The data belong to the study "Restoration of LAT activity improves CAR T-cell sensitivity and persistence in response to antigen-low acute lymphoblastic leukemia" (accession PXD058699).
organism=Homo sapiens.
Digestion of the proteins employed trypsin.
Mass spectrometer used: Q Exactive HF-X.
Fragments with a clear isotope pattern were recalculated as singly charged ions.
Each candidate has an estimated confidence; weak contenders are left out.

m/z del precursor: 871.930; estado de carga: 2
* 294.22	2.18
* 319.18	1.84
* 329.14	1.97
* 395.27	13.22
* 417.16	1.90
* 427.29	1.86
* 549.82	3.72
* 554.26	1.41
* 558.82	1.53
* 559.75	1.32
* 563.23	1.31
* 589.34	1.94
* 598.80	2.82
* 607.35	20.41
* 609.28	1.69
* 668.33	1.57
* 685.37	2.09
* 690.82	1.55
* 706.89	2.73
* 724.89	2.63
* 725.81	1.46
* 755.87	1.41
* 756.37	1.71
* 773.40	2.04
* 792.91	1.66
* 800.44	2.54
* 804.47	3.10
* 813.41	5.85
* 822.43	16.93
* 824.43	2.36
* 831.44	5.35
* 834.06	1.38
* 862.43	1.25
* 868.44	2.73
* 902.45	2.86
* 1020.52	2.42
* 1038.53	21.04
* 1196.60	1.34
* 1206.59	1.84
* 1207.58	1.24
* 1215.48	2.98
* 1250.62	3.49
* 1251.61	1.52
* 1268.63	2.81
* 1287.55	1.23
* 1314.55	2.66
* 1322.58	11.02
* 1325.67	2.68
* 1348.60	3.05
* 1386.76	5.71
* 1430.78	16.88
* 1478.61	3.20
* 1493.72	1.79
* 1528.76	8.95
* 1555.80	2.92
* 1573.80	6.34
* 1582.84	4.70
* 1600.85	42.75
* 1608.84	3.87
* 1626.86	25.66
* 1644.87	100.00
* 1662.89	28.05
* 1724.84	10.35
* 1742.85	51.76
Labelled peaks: y_2 +LR[+6.0201] 294.22, y_3 +T 395.27, y_5 +PD 607.35, y_12 1528.76, b_3 +VDN 329.14, b_11 1348.60, y_5-H2O 589.34, y_12-H3PO4 1430.78, y_12-H2O++ 755.87, y_12-NH3++ 756.37, y_13-H3PO4++ 773.40, b_9-H3PO4 1038.53, b_9-H2O++ 559.75, b_11-H3PO4 1250.62, precursor 1742.85
Assignment: VDNLTYR[+6.0201]TS[+79.9663]PDTLR[+6.0201], probability 45% or other, probability 55%